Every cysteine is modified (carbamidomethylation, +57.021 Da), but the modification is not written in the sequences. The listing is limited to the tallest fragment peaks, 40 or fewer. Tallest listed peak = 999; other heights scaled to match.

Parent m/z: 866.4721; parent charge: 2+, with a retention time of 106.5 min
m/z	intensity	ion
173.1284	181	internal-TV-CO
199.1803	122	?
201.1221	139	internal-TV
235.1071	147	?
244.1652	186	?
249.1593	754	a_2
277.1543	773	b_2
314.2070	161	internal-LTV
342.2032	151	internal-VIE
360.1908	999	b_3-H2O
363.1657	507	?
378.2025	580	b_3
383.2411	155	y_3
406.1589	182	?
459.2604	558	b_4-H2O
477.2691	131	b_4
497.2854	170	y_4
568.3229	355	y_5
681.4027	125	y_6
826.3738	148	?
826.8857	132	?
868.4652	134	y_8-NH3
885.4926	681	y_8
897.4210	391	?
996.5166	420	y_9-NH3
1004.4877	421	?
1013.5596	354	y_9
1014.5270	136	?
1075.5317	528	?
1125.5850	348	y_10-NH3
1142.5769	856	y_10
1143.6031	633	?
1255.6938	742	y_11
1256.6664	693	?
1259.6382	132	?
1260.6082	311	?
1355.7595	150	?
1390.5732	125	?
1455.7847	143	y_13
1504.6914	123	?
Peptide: YLTVIEQGFLANHVK
Conf.: confident, 99%
Modified residues: none
Chemical formula: C81H126N20O22
Intensity explained: 64%
Bonds covered: 10 of 14

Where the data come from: The sample: organism: Bdellovibrio bacteriovorus; material: cells; extract: whole cell extract; method: Q Exactive, HCD, 120 min gradient. Protease: trypsin. Fragmentation: HCD.